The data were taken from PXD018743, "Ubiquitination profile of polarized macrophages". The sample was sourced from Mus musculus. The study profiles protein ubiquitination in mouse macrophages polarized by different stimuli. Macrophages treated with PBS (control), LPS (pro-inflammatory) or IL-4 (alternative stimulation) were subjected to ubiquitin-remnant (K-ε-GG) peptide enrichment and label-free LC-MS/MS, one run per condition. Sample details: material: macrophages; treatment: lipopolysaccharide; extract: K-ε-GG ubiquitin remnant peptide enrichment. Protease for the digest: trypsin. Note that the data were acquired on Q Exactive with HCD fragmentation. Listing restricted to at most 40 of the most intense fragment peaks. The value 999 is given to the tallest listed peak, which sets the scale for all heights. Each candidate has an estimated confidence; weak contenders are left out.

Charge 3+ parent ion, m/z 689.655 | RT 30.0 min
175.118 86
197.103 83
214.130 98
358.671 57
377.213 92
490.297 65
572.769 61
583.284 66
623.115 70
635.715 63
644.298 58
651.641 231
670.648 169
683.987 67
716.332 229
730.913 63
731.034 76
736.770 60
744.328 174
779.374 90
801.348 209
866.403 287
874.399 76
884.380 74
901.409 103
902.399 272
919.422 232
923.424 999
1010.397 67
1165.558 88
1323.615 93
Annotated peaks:
* 175.118 = y1+
* 377.213 = y3+
* 490.297 = y4+
* 779.374 = y6+
* 866.403 = y7+
* 923.424 = y8+
* 1165.558 = y9+
* 583.284 = y9++
* 1323.615 = y11+
* 670.648 = y16+++
* 214.130 = b2+
* 744.328 = b6+
* 801.348 = b7+
* 902.399 = b8+
* 572.769 = b9++
* 197.103 = b2-NH3+
* 884.380 = b8-H2O+
* 716.332 = a6+
* 874.399 = a8+
* 683.987 = parent-NH3+++
Call: GRPC[Carbamidomethyl]C[Carbamidomethyl]IGTK[GG]GSC[Carbamidomethyl]EITTR
Chance of being right: 0.99
Alternatives: none
Modifications: carbamidomethylation on C4, carbamidomethylation on C5, a diglycine remnant of ubiquitin on K9 and carbamidomethylation on C12 | Monoisotopic mass: 2065.9456 Da | Matched intensity: 76% | Cleavages seen: 11 of 16 | Protein match: Inactive rhomboid protein 2 (Rhbdf2, Q80WQ6) | Residues: 568-584 | Protein's organism: Mus musculus | Precursor neutral mass: 2065.943 Da | Order taken from the database: P3-I6, C12-E13